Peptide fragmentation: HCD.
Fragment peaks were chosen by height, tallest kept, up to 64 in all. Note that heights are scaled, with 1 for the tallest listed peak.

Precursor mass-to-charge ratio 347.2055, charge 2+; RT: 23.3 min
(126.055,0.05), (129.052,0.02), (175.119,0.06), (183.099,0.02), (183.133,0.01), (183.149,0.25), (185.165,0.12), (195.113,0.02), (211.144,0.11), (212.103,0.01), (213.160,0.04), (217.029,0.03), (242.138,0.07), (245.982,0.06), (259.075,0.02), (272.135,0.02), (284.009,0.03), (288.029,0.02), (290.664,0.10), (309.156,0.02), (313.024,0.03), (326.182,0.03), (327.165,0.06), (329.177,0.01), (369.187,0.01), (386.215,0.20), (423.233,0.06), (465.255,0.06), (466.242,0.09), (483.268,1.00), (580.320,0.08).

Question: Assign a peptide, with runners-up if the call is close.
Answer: LPPPNR
Certainty: 95%

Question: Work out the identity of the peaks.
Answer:
175.119 y1+
386.215 y3+
483.268 y4+
242.138 y4++
580.320 y5+
290.664 y5++
211.144 b2+
272.135 y2-NH3+
369.187 y3-NH3+
465.255 y4-H2O+
466.242 y4-NH3+
183.149 a2+
195.113 internal PP
212.103 internal PN
309.156 internal PPN